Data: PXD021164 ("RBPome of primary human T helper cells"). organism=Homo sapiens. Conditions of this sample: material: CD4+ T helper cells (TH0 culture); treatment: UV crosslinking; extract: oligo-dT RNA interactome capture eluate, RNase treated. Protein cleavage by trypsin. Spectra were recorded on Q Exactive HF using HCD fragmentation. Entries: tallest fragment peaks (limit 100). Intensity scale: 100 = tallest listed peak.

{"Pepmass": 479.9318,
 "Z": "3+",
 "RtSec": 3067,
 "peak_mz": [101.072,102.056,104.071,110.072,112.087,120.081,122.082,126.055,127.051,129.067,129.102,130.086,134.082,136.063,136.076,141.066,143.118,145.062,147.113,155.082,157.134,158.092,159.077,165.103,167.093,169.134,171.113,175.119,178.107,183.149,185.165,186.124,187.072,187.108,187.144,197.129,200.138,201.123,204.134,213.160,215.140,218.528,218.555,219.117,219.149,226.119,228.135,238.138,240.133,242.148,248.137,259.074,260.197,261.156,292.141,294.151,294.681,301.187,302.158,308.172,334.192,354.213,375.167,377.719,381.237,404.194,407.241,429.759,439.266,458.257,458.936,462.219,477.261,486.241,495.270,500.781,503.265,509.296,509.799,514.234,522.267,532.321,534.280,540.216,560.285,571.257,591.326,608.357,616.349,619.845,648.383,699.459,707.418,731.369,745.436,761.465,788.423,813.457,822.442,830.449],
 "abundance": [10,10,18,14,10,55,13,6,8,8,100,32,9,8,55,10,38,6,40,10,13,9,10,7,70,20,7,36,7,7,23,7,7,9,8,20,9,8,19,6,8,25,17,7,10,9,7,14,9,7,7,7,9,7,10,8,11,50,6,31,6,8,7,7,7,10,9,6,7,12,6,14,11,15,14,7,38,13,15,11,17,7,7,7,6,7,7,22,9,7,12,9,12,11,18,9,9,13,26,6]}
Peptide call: KQM[Oxidation]VIDVLH[Carbamidomethyl]PGK, 90%
Monoisotopic mass: 1436.7810 Da
Precursor mass error: -5.1 ppm
Cleavages seen: 10 of 11
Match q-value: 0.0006
Source protein: Small ribosomal subunit protein eS24 (RPS24, P62847)
Precursor neutral mass: 1436.774 Da
Ion assignments: [(129.102, "y1-H2O"), (120.081, "b2-H2O^2"), (301.187, "y3"), (147.113, "y1"), (503.265, "b4"), (130.086, "y1-NH3"), (822.442, "y7"), (608.357, "y5"), (204.134, "y2"), (522.267, "int DVLH[Carbamidomethyl]"), (509.799, "y9-NH3^2 isotope"), (486.241, "b4-NH3"), (110.072, "imm. H"), (495.270, "y4"), (509.296, "y9-NH3^2"), (707.418, "y6"), (477.261, "y4-H2O"), (731.369, "b6"), (404.194, "b3"), (101.072, "imm. Q"), (187.108, "y2-NH3"), (240.133, "b2-NH3"), (407.241, "int VLH[Carbamidomethyl]"), (616.349, "b5"), (354.213, "y6^2"), (439.266, "b4-CH4SO"), (591.326, "y10^2"), (248.137, "y4^2"), (186.124, "y2-H2O"), (375.167, "int QM[Oxidation]V"), (830.449, "b7")]